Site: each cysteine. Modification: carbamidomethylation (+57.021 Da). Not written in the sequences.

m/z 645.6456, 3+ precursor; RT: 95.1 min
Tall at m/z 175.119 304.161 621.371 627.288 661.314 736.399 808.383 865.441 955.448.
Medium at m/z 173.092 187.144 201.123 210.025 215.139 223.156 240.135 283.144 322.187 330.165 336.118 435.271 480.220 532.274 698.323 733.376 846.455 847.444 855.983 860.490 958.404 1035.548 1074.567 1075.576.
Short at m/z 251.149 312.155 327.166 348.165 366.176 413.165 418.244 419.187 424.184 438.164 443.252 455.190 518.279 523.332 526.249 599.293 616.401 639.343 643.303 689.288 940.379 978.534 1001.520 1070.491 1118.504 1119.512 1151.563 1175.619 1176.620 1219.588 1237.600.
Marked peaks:
| m/z | ion |
|---|---|
| 175.119 | y1 |
| 223.156 | a2 |
| 251.149 | b2 |
| 322.187 | y2 |
| 348.165 | b3-H2O |
| 366.176 | b3 |
| 418.244 | y3-NH3 |
| 435.271 | y3 |
| 480.220 | b4 |
| 518.279 | y9²⁺ |
| 599.293 | a5 |
| 621.371 | y5 |
| 627.288 | b5 |
| 698.323 | b6 |
| 736.399 | y6 |
| 865.441 | y7 |
| 940.379 | b9-NH3 |
| 978.534 | y8 |
| 1035.548 | y9 |
| 1070.491 | b10 |
| 1219.588 | y11-H2O |
| 1237.600 | y11 |
Best candidate: HIDNFASDGIEDSVLFR [confident]
PTMs: none; Elemental formula: C85H127N23O29; Precursor error: -1.1 ppm; Intensity explained: 40%; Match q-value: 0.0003; From protein: Uncharacterized protein (LOC106570873, A0ABM3CXL7); Residues: 1605-1621; Neutral mass: 1933.915 Da
Likely interfering peptide: GDYFFELDER/2 at m/z 645.78, with y2 304.161, b3 336.118, y3 419.187, y4 532.274, y5 661.314, y6 808.383, y7 955.448

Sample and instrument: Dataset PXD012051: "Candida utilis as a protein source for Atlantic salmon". In terms of species, the sample is from Salmo salar. Conditions of this sample: material: blood plasma. The peptides come from proteins digested with trypsin. MS/MS acquired on Q Exactive.